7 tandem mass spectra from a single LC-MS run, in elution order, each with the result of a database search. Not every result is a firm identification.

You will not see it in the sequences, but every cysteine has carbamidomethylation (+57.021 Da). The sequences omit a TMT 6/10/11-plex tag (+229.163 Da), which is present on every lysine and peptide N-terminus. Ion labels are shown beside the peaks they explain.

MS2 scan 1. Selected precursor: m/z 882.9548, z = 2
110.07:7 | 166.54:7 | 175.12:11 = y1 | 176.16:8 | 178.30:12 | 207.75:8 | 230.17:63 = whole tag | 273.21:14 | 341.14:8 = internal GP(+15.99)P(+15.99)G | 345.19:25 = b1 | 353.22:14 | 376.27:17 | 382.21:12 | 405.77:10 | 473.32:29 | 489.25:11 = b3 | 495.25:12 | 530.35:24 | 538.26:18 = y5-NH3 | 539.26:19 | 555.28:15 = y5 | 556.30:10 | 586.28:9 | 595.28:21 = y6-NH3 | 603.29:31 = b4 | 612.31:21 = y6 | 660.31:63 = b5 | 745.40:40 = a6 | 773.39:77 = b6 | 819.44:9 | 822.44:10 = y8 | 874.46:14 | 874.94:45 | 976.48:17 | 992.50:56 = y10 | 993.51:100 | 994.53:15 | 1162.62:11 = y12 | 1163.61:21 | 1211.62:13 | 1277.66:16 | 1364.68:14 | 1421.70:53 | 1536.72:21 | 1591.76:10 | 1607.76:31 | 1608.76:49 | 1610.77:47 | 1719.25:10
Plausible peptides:
  DGSNGIP(+15.99)GPIGP(+15.99)P(+15.99)GPR, long shot, 35%
  DGSNGIP(+15.99)GPIGPP(+15.99)GP(+15.99)R, long shot, 35%
  other, long shot, 30%
Localization is not certain.

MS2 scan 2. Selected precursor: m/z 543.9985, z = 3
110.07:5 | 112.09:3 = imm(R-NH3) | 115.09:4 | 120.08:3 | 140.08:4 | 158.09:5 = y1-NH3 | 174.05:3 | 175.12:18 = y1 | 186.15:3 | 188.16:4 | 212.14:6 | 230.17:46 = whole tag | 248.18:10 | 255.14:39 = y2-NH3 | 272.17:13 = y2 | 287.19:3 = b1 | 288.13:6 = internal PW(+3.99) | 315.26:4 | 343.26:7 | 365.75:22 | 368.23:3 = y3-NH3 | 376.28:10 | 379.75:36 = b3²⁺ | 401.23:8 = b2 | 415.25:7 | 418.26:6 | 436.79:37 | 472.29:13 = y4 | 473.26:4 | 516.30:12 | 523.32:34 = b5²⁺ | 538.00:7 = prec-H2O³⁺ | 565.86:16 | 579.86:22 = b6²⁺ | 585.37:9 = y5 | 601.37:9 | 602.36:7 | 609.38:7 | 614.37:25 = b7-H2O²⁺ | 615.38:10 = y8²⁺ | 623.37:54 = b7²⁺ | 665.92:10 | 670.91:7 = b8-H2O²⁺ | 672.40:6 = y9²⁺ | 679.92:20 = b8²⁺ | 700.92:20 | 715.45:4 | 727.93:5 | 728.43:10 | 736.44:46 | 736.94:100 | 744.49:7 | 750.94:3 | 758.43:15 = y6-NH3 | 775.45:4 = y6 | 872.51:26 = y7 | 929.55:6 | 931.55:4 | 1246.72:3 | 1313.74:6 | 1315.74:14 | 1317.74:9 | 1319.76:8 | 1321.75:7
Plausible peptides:
  GNKPW(+3.99)ISLPR, very likely, 90%

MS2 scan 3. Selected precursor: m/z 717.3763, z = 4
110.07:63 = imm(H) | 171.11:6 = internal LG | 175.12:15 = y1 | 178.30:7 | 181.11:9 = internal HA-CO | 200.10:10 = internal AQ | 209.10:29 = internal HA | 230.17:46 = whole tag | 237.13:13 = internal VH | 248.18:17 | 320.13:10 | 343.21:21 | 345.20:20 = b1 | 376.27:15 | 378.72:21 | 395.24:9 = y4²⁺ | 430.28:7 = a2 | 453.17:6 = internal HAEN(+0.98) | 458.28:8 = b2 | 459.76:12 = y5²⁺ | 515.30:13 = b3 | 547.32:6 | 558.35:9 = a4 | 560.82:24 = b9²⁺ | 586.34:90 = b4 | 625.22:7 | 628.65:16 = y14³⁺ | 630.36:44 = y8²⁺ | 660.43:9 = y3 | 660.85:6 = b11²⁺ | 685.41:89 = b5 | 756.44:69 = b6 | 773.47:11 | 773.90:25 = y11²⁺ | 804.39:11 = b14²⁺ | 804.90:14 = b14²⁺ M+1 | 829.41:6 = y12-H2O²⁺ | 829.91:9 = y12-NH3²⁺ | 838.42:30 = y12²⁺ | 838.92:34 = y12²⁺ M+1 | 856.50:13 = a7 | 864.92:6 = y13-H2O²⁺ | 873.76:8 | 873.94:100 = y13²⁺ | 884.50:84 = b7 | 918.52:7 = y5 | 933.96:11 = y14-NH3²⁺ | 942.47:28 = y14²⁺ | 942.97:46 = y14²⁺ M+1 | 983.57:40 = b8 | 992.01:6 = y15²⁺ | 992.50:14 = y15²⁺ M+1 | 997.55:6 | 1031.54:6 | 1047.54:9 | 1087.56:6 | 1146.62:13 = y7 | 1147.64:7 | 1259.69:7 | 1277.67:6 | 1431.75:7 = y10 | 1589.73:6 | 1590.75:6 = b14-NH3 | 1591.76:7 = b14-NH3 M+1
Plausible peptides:
  DLGAVAQVHAEN(+0.98)GDIVEEEQKR, near certain, 98%

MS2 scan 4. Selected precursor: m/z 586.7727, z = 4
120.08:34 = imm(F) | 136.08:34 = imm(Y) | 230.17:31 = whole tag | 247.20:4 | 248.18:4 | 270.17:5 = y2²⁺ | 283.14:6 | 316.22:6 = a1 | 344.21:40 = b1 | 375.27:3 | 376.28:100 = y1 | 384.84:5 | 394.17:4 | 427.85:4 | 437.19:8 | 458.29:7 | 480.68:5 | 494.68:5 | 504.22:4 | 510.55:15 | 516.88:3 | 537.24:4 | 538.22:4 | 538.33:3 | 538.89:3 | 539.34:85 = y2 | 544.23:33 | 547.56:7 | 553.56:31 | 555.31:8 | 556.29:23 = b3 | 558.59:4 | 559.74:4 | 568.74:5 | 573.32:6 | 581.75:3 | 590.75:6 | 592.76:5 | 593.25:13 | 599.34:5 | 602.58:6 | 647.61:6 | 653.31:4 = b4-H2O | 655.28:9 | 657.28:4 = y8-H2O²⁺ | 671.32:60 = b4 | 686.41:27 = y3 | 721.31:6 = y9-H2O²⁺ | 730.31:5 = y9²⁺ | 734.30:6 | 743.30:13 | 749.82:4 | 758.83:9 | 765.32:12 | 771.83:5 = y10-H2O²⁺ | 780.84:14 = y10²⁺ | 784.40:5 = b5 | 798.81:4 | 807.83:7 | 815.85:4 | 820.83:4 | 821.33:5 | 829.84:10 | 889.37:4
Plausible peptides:
  NPDDITQEEYGEFYK, carrying a calcium ion in place of two protons (+37.947 Da) at an undetermined site, very likely, 90%

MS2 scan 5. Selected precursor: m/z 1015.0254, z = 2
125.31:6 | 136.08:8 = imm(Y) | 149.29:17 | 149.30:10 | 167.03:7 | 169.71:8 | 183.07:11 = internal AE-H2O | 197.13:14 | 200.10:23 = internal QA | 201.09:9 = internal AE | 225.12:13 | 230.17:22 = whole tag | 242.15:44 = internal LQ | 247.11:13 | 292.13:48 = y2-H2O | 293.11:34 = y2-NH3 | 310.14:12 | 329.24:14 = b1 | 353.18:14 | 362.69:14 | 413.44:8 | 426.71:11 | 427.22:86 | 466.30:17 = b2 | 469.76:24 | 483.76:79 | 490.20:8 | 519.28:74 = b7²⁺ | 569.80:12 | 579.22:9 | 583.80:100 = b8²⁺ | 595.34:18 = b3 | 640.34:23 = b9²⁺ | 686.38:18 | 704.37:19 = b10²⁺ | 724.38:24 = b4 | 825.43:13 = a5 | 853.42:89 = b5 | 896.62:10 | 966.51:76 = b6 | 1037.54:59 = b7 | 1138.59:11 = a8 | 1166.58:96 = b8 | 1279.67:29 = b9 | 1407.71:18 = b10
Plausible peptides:
  VHEEEIAELQAQIQY, near certain, 99%

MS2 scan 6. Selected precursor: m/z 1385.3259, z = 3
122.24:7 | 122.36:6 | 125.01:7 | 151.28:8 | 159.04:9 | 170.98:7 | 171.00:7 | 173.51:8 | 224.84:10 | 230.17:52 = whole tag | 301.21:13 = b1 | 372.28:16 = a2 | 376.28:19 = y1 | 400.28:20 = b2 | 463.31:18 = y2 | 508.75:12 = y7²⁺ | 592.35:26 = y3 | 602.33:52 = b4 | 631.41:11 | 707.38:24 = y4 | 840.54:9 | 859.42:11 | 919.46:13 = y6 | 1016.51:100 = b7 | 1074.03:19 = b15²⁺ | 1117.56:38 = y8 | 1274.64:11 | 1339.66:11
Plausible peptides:
  AVSDWIDEQEKGNSELSEAENMDTPPDDESK selected as M+1, very likely, 90%

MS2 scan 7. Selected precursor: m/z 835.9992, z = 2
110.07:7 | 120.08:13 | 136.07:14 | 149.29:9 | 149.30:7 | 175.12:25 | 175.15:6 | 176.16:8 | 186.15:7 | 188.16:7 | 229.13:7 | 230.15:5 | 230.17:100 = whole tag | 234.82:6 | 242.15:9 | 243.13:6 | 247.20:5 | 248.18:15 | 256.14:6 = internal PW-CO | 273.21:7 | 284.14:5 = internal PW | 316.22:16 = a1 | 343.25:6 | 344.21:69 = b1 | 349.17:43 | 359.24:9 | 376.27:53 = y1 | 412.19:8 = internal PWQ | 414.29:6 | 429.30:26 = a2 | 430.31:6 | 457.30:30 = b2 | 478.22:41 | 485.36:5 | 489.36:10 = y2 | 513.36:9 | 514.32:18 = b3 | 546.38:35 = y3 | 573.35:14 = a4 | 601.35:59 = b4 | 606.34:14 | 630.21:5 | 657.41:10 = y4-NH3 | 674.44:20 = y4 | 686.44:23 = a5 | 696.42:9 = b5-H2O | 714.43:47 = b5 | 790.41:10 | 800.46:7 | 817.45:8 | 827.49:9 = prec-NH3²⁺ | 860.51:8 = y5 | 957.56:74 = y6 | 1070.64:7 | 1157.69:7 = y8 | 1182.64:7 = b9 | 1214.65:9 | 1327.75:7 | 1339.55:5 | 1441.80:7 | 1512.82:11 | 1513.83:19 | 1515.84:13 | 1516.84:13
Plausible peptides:
  NLGSLPWQGLK, near certain, 99%

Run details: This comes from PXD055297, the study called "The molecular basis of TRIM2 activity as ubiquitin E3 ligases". The study covers Homo sapiens and Mus musculus. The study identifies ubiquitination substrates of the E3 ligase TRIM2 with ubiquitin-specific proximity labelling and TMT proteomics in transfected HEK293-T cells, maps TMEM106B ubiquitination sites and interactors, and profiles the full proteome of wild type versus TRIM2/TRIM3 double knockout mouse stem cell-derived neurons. The protease here was trypsin. For these spectra the fragmentation method was HCD.